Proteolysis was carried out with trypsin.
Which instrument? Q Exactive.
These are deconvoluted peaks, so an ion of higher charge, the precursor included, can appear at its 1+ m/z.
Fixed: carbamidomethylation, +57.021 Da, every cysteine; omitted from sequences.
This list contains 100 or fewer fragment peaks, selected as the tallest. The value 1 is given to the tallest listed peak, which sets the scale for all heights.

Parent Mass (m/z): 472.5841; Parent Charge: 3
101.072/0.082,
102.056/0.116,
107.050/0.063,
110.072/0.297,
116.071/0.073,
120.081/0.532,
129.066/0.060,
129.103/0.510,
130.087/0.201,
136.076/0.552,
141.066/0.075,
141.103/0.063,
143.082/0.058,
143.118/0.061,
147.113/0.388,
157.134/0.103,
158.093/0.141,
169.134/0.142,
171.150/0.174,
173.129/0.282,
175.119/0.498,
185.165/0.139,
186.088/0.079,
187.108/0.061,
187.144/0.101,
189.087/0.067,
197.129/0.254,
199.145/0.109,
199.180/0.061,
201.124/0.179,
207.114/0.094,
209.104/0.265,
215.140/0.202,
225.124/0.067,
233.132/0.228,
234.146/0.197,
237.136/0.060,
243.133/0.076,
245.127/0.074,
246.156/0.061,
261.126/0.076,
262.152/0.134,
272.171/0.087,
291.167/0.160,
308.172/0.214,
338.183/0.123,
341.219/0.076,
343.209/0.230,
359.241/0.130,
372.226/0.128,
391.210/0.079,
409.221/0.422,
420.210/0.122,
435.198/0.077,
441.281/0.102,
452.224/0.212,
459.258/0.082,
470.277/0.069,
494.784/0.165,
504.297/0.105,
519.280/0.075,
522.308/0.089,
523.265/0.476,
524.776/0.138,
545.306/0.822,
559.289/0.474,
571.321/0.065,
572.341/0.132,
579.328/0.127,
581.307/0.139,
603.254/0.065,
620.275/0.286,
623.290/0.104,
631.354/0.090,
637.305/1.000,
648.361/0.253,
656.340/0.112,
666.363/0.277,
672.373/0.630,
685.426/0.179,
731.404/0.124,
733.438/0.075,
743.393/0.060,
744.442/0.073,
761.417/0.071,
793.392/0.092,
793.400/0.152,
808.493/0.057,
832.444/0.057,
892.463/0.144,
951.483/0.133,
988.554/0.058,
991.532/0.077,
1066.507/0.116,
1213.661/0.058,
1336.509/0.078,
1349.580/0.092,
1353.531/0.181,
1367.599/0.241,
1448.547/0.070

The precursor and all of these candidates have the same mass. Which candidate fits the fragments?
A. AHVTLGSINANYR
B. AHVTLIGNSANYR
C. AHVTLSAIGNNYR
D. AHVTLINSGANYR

A.

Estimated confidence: near certain, 99%
Fragment ions: 110.07 immonium H | 136.08 immonium Y | 158.09 y_1-NH3+ | 175.12 y_1+ | 209.10 b_2+ | 308.17 b_3+ | 338.18 y_2+ | 391.21 b_4-H2O+ | 409.22 b_4+ | 435.20 y_3-NH3+ | 452.22 y_3+ | 504.30 b_5-H2O+ | 522.31 b_5+ | 523.27 y_4+ | 579.33 b_6+ | 620.28 y_5-NH3+ | 637.31 y_5+ | 666.36 b_7+